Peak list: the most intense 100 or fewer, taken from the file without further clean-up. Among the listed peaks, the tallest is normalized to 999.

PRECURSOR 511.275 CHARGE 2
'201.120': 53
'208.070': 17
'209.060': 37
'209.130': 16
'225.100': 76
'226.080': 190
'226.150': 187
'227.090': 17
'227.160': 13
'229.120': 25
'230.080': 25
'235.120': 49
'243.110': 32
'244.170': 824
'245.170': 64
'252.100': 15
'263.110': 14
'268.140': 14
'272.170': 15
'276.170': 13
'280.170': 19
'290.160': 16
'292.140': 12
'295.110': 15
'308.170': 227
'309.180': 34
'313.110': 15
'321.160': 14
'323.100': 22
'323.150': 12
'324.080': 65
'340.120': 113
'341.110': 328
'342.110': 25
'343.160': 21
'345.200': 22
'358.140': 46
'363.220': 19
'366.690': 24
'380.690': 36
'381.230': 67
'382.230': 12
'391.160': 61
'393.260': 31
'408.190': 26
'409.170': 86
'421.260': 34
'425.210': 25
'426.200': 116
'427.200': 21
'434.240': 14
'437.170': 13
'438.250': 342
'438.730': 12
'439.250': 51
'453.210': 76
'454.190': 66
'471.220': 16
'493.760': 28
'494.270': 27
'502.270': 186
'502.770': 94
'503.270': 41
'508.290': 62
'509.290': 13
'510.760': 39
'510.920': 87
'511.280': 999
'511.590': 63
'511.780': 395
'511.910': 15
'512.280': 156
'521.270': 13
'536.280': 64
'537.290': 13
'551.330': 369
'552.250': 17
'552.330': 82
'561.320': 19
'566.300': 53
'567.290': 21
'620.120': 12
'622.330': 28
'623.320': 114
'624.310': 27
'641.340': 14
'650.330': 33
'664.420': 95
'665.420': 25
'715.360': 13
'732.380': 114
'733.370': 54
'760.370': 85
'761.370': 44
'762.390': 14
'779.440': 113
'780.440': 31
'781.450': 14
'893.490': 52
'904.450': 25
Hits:
1) QNDLLGHPK [50%]
2) QNDILGHPK [50%]
Matched peaks (top candidate):
- y2, 244.170
- y3, 381.230
- y4, 438.250
- y5, 551.330
- y5 2+, 276.170
- y6, 664.420
- y7, 779.440
- y8, 893.490
- b2, 243.110
- b3, 358.140
- b4, 471.220
- b6, 641.340
- y8-NH3 2+, 438.730
- b2-H2O, 225.100
- b2-NH3, 226.080
- b3-H2O, 340.120
- b3-NH3, 341.110
- b4-H2O, 453.210
- b4-NH3, 454.190
- b5-H2O, 566.300
- b5-NH3, 567.290
- b6-H2O, 623.320
- b6-NH3, 624.310
- b7-H2O, 760.370
- b7-H2O 2+, 380.690
- prec-H2O 2+, 502.270
- prec 2+, 511.280
- int(DL), 229.120
- int(ND), 230.080
- int(HP), 235.120
- int(GHP), 292.140
- int(LLGH), 421.260
- b3-NH3 isotope, 342.110
- y3 isotope, 382.230
- y4 isotope, 439.250
- prec-H2O 2+ isotope, 502.770
- prec-H2O 2+ 2nd isotope, 503.270
- prec 2+ isotope, 511.780
- prec 2+ 2nd isotope, 512.280
- y5 isotope, 552.330
- y6 isotope, 665.420
- b7-H2O isotope, 761.370
- y7 isotope, 780.440
- y7 2nd isotope, 781.450

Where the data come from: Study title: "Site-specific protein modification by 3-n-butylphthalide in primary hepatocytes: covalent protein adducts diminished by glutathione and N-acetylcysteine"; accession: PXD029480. The material is from Rattus norvegicus. Enzyme used for proteolysis: trypsin. The peptides were measured on Q Exactive HF-X.